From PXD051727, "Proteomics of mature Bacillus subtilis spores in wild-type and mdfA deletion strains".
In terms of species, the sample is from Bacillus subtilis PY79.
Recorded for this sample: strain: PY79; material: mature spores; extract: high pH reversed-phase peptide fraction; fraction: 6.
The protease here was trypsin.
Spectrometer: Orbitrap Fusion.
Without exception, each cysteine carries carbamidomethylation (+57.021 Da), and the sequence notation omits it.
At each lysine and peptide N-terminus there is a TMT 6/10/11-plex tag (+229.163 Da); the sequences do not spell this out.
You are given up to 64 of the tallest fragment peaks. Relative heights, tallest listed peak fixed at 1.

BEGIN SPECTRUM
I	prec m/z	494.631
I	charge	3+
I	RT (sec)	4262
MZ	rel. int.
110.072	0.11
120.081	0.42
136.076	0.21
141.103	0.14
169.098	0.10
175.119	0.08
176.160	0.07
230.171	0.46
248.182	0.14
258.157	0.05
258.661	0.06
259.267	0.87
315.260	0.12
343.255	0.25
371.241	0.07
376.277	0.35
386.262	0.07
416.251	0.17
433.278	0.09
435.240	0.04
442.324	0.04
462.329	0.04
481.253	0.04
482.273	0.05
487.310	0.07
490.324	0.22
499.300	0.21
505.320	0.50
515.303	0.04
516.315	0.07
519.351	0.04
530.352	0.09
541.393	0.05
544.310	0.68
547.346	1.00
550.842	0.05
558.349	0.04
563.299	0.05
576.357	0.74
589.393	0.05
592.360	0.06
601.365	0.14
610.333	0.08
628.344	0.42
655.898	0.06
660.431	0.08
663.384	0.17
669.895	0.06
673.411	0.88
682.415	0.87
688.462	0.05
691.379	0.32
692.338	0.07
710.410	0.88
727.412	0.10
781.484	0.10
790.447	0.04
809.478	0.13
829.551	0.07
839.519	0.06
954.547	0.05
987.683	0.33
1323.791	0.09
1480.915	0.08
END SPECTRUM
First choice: LFGYVPAEK
ID confidence: firm, 99%
Chemical formula: C66[13C]8H114N12[15N]2O17 | Matched intensity: 58% | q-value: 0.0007 | From protein: Probable metallo-hydrolase YhfI (yhfI, O07607) | Organism: Bacillus subtilis | Precursor neutral mass: 1480.871 Da
Peaks accounted for: 120.081 (imm. F), 136.076 (imm. Y), 141.103 (PA-CO internal), 169.098 (PA internal), 230.171 (tag ion), 315.260 (a1), 343.255 (b1), 376.277 (y1), 462.329 (a2), 487.310 (y2-H2O), 490.324 (b2), 505.320 (y2), 519.351 (a3), 547.346 (b3), 558.349 (y3-H2O), 576.357 (y3), 673.411 (y4), 682.415 (a4), 710.410 (b4), 781.484 (a5), 809.478 (b5)
Probably co-isolated: WQFVEQIM[+15.9949]R/3 at m/z 494.60, with 175.119 (y1), 435.240 (y3), 544.310 (b2), 563.299 (y4), 691.379 (b3), 692.338 (y5), 790.447 (b4)